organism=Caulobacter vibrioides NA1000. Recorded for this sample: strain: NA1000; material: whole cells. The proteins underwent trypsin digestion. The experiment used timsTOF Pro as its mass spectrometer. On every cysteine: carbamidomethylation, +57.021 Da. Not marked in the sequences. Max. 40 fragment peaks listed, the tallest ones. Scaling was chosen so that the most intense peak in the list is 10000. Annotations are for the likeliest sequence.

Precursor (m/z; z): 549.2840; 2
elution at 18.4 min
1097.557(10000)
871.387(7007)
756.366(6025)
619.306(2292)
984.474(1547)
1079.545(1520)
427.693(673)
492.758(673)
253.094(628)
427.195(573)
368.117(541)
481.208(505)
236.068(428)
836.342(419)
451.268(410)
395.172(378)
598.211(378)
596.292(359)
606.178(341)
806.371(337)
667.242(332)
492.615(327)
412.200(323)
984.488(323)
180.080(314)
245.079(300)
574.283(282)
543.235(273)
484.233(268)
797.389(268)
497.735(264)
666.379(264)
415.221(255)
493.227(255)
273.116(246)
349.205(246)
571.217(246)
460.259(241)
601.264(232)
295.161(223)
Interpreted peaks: 619.306 (y5), 756.366 (y6), 871.387 (y7), 984.474 (y8), 427.195 (y7-H2O++), 427.693 (y7-NH3++), 484.233 (y8-NH3++), 806.371 (b7-H2O), 1097.557 (prec), 253.094 (internal-DH), 368.117 (internal-DHD), 481.208 (internal-LDHD)
Putative peptide: LLDHDETVR (high)
Chemical formula: C46H76N14O17
Monoisotopic mass: 1096.5513 Da
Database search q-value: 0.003
Protein's organism: Caulobacter vibrioides
Peptide ends: one end was not made by the enzyme
Stretches of unproven order: D5-R9